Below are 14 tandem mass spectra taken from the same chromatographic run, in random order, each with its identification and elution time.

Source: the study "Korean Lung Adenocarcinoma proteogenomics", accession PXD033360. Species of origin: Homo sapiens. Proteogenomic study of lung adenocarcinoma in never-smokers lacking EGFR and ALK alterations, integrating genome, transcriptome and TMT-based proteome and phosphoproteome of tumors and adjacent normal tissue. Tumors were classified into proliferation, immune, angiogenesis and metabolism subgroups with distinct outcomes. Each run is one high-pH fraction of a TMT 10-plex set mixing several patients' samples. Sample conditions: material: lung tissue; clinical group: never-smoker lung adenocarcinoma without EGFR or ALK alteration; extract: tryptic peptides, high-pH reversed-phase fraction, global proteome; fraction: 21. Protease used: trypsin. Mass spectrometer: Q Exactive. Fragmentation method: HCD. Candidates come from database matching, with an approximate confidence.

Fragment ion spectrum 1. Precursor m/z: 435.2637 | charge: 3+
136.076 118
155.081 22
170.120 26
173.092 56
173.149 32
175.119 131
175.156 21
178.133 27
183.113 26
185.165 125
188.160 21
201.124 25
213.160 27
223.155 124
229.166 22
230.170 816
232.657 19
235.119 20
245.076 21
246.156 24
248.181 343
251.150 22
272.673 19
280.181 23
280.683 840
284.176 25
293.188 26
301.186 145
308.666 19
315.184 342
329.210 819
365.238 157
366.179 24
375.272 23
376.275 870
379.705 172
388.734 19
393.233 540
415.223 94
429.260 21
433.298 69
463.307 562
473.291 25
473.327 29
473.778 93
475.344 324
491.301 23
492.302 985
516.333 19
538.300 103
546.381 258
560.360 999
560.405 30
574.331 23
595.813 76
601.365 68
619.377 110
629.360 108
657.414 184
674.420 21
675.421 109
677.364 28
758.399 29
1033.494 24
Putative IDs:
  [TMT6plex]-YVHEAVK[TMT6plex] (99%)
Peak annotations: immonium Y at 136.076; tag ion at 230.170; b3^2 at 315.184; y4-18^2 at 329.210; a1 at 365.238; int VHE at 366.179; y1 at 376.275; b4^2 at 379.705; b1 at 393.233; b5^2 at 415.223; precursor-18^3 at 429.260; y2 at 475.344; b2 at 492.302; y3 at 546.381; a3 at 601.365; b3 at 629.360; y4-18 at 657.414; y4 at 675.421; b4 at 758.399
Retention time: 91.8 min

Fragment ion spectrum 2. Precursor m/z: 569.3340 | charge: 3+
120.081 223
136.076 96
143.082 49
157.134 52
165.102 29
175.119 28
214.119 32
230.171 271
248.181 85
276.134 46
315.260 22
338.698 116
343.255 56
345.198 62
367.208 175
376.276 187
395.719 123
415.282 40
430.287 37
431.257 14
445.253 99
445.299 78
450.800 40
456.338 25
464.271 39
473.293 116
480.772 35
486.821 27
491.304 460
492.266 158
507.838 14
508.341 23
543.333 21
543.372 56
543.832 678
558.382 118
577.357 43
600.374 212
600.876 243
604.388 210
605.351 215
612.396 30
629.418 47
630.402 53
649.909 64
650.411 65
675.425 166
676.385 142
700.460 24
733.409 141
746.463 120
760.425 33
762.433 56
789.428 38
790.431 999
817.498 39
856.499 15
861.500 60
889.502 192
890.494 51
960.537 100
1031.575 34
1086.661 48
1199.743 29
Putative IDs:
  [TMT6plex]-DFLAGGVAAAIS[Formyl]K[TMT6plex] (90%)
Peak annotations: immonium F at 120.081; int AA at 143.082; int GGV at 214.119; tag ion at 230.171; b1 at 345.198; y1 at 376.276; a2 at 464.271; y2-18 at 473.293; y2 at 491.304; b2 at 492.266; a3 at 577.357; y3 at 604.388; b3 at 605.351; y4 at 675.425; b4 at 676.385; b5 at 733.409; y5 at 746.463; a6 at 762.433; b6 at 790.431; y6 at 817.498; a7 at 861.500; b7 at 889.502; b8 at 960.537; b9 at 1031.575
Retention time: 165.6 min

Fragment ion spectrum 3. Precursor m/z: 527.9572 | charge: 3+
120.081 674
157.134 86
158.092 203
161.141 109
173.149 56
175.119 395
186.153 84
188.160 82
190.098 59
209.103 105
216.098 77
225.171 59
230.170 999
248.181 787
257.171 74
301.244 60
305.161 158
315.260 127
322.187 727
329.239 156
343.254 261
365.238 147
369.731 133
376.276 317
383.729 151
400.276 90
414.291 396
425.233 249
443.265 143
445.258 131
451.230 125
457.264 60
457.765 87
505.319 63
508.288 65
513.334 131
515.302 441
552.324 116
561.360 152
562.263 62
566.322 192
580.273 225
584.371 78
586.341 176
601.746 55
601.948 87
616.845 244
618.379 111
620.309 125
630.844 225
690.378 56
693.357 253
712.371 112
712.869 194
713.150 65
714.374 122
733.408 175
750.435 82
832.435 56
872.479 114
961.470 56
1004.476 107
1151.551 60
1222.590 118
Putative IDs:
  [TMT6plex]-IAFGDRLEEFR (99%)
Peak annotations: immonium F at 120.081; y1-17 at 158.092; y1 at 175.119; tag ion at 230.170; y2-17 at 305.161; a1 at 315.260; y2 at 322.187; b1 at 343.254; b2 at 414.291; y6^2 at 425.233; b6^2 at 445.258; y3 at 451.230; b3 at 561.360; y4-18 at 562.263; b8^2 at 566.322; y4 at 580.273; b4 at 618.379; y10^2 at 620.309; b9^2 at 630.844; y5 at 693.357; b5 at 733.408; y6-17 at 832.435; b6-17 at 872.479; y8-17 at 1004.476; y9-17 at 1151.551; y10-17 at 1222.590
Retention time: 145.2 min

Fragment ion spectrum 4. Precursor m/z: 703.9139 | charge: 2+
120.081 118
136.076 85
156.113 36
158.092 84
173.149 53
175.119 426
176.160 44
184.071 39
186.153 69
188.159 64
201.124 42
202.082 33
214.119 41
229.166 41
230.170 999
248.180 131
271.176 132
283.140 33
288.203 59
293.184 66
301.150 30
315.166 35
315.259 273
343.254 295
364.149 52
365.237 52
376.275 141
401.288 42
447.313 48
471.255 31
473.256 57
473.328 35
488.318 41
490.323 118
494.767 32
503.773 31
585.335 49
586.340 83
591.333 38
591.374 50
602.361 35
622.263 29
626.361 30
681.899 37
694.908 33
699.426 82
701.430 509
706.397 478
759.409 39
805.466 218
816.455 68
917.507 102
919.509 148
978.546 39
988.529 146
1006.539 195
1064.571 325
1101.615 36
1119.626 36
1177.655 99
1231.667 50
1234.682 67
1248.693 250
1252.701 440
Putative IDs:
  [TMT6plex]-IFTDVNSILR (99%)
Peak annotations: immonium F at 120.081; y1-17 at 158.092; y1 at 175.119; int NS-18 at 184.071; int SI at 201.124; int NS at 202.082; int VN at 214.119; tag ion at 230.170; y2-17 at 271.176; int VNS-18 at 283.140; y2 at 288.203; int VNS at 301.150; int NSI at 315.166; a1 at 315.259; b1 at 343.254; int FTD at 364.149; y3 at 401.288; y4 at 488.318; b2 at 490.323; y5-17 at 585.335; b3 at 591.374; y5 at 602.361; precursor-18^2 at 694.908; y6 at 701.430; b4 at 706.397; b5 at 805.466; y7 at 816.455; y8 at 917.507; b6 at 919.509; a7 at 978.546; b7-18 at 988.529; b7 at 1006.539; y9 at 1064.571; b8-18 at 1101.615; b8 at 1119.626
Retention time: 167.2 min

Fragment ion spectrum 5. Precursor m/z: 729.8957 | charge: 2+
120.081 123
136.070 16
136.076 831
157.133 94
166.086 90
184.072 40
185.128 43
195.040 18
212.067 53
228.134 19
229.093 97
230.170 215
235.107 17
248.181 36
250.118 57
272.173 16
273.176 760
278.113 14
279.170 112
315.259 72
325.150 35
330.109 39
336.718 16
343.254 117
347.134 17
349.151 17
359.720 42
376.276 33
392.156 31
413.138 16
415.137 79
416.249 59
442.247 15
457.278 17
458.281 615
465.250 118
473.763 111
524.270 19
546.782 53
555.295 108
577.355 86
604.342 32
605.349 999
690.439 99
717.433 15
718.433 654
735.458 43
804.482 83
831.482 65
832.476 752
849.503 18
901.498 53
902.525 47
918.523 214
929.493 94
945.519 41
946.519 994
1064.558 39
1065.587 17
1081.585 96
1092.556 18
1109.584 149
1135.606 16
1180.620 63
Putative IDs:
  [TMT6plex]-IDFLNNYALF (99%)
Peak annotations: immonium F at 120.081; immonium Y at 136.076; int AL-28 at 157.133; y1 at 166.086; int AL at 185.128; int LN at 228.134; int NN at 229.093; tag ion at 230.170; int YA at 235.107; int NY-28 at 250.118; int NY at 278.113; y2 at 279.170; a1 at 315.259; b1 at 343.254; int NYA at 349.151; int NNY at 392.156; b2 at 458.281; a3 at 577.355; b3 at 605.349; a4 at 690.439; b4 at 718.433; a5 at 804.482; b5 at 832.476; a6 at 918.523; b6-17 at 929.493; b6 at 946.519; a7 at 1081.585; b7-17 at 1092.556; b7 at 1109.584; b8 at 1180.620
Retention time: 181.9 min

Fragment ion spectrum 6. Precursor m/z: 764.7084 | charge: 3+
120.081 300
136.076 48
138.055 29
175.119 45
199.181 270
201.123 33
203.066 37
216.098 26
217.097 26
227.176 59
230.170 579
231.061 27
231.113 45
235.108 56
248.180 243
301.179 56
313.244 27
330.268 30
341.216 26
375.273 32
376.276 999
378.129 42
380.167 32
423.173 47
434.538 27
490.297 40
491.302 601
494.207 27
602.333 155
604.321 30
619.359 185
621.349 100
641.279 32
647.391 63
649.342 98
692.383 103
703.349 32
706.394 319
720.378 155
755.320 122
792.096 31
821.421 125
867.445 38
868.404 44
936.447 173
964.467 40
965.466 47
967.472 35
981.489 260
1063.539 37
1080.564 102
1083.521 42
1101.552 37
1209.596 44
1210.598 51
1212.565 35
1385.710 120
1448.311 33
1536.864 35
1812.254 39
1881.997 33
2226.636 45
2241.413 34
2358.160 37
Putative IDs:
  ILNNGHAFNVEFDDSQDK[TMT6plex] (99%)
Peak annotations: immonium F at 120.081; a2 at 199.181; int DS at 203.066; int SQ at 216.098; b2 at 227.176; tag ion at 230.170; int DD at 231.061; y3-18^2 at 301.179; b3 at 341.216; y1 at 376.276; int FDD at 378.129; int NGHA at 380.167; int NNGH at 423.173; y2 at 491.302; y3-17 at 602.333; y3 at 619.359; a6 at 621.349; b6 at 649.342; a7 at 692.383; b7-17 at 703.349; y4 at 706.394; b7 at 720.378; y5 at 821.421; b8 at 867.445; y6 at 936.447; b9-17 at 964.467; b9-17 isotope at 965.466; b9 at 981.489; b10-17 at 1063.539; b10 at 1080.564; y7 at 1083.521; b11 at 1209.596; b11 isotope at 1210.598; y8 at 1212.565
Retention time: 131.5 min

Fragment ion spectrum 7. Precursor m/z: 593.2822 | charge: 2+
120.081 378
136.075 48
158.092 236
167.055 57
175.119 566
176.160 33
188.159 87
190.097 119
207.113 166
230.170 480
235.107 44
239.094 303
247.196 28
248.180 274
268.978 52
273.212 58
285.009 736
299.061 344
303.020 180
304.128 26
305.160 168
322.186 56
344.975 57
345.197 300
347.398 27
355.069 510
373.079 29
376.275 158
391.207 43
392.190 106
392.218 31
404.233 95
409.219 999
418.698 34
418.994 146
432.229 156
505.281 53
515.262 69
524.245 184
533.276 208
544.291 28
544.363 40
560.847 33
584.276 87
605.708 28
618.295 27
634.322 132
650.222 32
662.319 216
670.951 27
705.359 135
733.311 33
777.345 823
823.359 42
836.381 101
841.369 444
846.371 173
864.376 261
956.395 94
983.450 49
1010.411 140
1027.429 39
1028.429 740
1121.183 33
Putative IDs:
  [TMT6plex]-DSTQ[Deamidated]DSFR (99%)
Peak annotations: immonium F at 120.081; y1-17 at 158.092; y1 at 175.119; int SF-28 at 207.113; tag ion at 230.170; int SF at 235.107; y2-17 at 305.160; y2 at 322.186; b1 at 345.197; y3-18 at 391.207; y3-17 at 392.190; a2 at 404.233; y3 at 409.219; b2 at 432.229; a3 at 505.281; b3-18 at 515.262; y4 at 524.245; b3 at 533.276; precursor-18^2 at 584.276; a4 at 634.322; b4 at 662.319; b5 at 777.345; y7-18 at 823.359; a6 at 836.381; y7 at 841.369; b6-18 at 846.371; b6 at 864.376
Retention time: 91.7 min

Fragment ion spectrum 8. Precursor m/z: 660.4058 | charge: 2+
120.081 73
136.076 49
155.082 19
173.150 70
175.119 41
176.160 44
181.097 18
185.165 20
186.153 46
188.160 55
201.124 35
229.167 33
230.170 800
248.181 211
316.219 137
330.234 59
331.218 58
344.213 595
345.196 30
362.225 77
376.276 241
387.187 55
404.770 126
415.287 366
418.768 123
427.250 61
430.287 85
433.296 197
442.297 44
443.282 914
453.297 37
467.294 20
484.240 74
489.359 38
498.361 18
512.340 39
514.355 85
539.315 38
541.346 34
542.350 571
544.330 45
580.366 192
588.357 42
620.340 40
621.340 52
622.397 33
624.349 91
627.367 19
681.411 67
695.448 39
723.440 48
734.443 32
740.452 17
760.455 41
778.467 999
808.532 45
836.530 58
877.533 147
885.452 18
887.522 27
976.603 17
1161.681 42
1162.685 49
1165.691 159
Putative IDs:
  [TMT6plex]-NVVPTFGK[TMT6plex] (99%)
Peak annotations: immonium F at 120.081; tag ion at 230.170; a1 at 316.219; b1 at 344.213; y1 at 376.276; a2 at 415.287; y2 at 433.296; b2 at 443.282; a3 at 514.355; b3 at 542.350; y3 at 580.366; y4 at 681.411; b5 at 740.452; y5-18 at 760.455; y5 at 778.467; y6 at 877.533; b6 at 887.522; y7 at 976.603
Retention time: 137.8 min

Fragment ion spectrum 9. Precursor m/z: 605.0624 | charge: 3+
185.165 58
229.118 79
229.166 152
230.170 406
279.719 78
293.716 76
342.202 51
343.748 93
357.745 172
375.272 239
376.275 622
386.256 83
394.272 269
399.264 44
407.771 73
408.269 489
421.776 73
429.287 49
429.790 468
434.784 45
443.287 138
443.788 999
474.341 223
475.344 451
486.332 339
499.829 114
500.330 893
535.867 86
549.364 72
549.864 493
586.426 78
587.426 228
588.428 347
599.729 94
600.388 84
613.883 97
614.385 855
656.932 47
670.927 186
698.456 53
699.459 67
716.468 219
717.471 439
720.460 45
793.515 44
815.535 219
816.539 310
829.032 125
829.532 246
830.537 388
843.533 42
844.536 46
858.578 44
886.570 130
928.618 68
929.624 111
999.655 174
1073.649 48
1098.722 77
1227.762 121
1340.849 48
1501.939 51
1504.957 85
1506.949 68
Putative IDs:
  [TMT6plex]-K[TMT6plex]DILADLIPK[TMT6plex] (98%)
Peak annotations: tag ion at 230.170; int DIL at 342.202; y1 at 376.275; b3-18^2 at 399.264; b3^2 at 408.269; y6^2 at 443.287; y7^2 at 499.829; b5^2 at 500.330; b1 at 587.426; y9^2 at 613.883; b7^2 at 614.385; b8^2 at 670.927; b3 at 815.535; b4 at 928.618; b5 at 999.655; b7 at 1227.762; b8 at 1340.849
Retention time: 138.0 min

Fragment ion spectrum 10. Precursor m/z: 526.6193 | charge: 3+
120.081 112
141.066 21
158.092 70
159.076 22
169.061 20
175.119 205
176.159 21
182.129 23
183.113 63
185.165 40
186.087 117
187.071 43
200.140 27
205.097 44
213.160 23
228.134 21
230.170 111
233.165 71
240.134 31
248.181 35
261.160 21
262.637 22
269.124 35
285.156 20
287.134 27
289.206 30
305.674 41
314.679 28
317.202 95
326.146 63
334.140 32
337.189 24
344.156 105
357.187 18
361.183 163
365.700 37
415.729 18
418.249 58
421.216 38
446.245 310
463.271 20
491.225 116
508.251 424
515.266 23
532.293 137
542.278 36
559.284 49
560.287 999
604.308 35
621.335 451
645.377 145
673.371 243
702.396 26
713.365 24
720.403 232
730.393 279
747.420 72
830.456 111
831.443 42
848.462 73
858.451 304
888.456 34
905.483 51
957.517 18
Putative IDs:
  [TMT6plex]-SENLGQVLFGER (99%)
Peak annotations: immonium F at 120.081; y1-17 at 158.092; int GE-28 at 159.076; int GE-18 at 169.061; y1 at 175.119; int VL-28 at 185.165; int GQ at 186.087; int GE at 187.071; int NL-28 at 200.140; int FG at 205.097; int VL at 213.160; int NL at 228.134; tag ion at 230.170; int LF-28 at 233.165; int LF at 261.160; int NLG at 285.156; y2-17 at 287.134; a1 at 289.206; b1 at 317.202; int FGE at 334.140; y3-17 at 344.156; y3 at 361.183; y7-18^2 at 415.729; a2 at 418.249; b2 at 446.245; y4-17 at 491.225; y4 at 508.251; a3 at 532.293; b3-18 at 542.278; b3 at 560.287; y5-17 at 604.308; y5 at 621.335; a4 at 645.377; b4 at 673.371; y6-18 at 702.396; b5-17 at 713.365; y6 at 720.403; b5 at 730.393; y7-18 at 830.456; y7-17 at 831.443; y7 at 848.462; b6 at 858.451; y8-17 at 888.456; y8 at 905.483; b7 at 957.517
Retention time: 157.6 min

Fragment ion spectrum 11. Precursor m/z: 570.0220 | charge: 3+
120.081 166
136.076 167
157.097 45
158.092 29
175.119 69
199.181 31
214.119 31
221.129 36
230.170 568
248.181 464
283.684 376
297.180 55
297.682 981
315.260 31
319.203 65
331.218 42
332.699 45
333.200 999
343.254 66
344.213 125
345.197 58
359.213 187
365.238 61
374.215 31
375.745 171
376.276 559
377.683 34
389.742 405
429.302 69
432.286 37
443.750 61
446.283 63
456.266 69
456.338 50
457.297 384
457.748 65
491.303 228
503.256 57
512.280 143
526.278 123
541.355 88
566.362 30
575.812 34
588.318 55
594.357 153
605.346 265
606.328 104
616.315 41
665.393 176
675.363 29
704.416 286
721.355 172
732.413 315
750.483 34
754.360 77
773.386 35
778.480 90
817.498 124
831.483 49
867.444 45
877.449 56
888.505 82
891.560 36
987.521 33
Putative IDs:
  [TMT6plex]-NLHALILVNN[Deamidated]K[TMT6plex] (99%)
Peak annotations: int VN at 214.119; tag ion at 230.170; b3^2 at 297.682; b4^2 at 333.200; b1 at 344.213; y1 at 376.276; b5^2 at 389.742; a2 at 429.302; b6^2 at 446.283; b2 at 457.297; y2 at 491.303; a3 at 566.362; y3-17 at 588.318; b3 at 594.357; y3 at 605.346; b4 at 665.393; y4 at 704.416; a5 at 750.483; b5 at 778.480; y5 at 817.498; b6 at 891.560
Retention time: 141.8 min

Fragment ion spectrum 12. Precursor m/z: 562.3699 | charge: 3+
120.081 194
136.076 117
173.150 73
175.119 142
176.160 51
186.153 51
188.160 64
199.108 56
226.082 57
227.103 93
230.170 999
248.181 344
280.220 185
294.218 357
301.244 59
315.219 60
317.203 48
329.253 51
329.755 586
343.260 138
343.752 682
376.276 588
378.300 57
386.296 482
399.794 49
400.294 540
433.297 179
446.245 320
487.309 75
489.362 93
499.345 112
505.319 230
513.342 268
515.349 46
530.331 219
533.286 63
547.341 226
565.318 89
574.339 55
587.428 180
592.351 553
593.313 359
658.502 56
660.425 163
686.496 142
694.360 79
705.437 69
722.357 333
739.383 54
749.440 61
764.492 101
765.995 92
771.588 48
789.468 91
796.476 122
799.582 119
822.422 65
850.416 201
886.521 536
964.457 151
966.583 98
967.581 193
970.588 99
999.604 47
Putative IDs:
  [TMT6plex]-K[TMT6plex]VIPELNGK[TMT6plex] (99%)
Peak annotations: tag ion at 230.170; b1^2 at 294.218; b2^2 at 343.752; y1 at 376.276; b3^2 at 400.294; y2 at 433.297; b5^2 at 513.342; y3 at 547.341; b1 at 587.428; a2 at 658.502; y4 at 660.425; b2 at 686.496; a3 at 771.588; y5 at 789.468; b3 at 799.582; y6 at 886.521; y7 at 999.604
Retention time: 125.4 min

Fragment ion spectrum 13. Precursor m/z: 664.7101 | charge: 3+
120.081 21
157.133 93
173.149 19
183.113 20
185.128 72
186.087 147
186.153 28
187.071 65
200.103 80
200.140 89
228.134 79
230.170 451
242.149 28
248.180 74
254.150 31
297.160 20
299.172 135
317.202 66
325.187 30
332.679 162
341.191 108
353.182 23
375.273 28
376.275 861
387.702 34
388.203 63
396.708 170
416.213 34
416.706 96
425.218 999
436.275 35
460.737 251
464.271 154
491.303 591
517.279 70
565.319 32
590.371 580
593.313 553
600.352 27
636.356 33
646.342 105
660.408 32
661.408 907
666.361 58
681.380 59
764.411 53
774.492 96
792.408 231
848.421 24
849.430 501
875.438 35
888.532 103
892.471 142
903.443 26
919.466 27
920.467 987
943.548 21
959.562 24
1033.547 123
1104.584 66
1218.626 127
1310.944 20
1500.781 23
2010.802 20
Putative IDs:
  [TMT6plex]-SFEAQGALANIAVDK[TMT6plex] (99%)
Peak annotations: immonium F at 120.081; int AL-28 at 157.133; int AL at 185.128; int QG at 186.087; int AQ at 200.103; int NI-28 at 200.140; int NI at 228.134; tag ion at 230.170; int GAL at 242.149; int LAN at 299.172; b1 at 317.202; y1 at 376.275; a2 at 436.275; b2 at 464.271; y2 at 491.303; a3 at 565.319; y3 at 590.371; b3 at 593.313; b4-18 at 646.342; y4 at 661.408; a5 at 764.411; y5 at 774.492; b5 at 792.408; b6 at 849.430; y6 at 888.532; a7 at 892.471; b7-17 at 903.443; b7 at 920.467; b8 at 1033.547; b9 at 1104.584; b10 at 1218.626
Retention time: 156.1 min

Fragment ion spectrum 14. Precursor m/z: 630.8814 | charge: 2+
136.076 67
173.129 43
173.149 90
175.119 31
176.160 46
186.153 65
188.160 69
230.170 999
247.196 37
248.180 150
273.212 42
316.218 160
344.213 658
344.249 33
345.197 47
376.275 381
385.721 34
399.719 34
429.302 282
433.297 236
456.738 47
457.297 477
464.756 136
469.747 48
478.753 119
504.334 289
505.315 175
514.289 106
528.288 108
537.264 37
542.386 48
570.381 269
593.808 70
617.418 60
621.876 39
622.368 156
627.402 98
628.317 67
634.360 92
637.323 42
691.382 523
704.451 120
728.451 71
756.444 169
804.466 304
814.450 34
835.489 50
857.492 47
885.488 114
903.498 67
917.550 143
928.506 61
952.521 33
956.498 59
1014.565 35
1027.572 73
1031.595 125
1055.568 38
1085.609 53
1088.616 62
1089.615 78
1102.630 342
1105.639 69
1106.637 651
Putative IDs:
  [TMT6plex]-NLLGEEK[TMT6plex] (99%)
Peak annotations: tag ion at 230.170; a1 at 316.218; b1 at 344.213; y1 at 376.275; a2 at 429.302; b2 at 457.297; y2 at 505.315; a3 at 542.386; b3 at 570.381; precursor-18^2 at 621.876; precursor-17^2 at 622.368; b4 at 627.402; y3 at 634.360; y4 at 691.382; a5 at 728.451; b5 at 756.444; y5 at 804.466; a6 at 857.492; b6 at 885.488; y6 at 917.550
Retention time: 124.0 min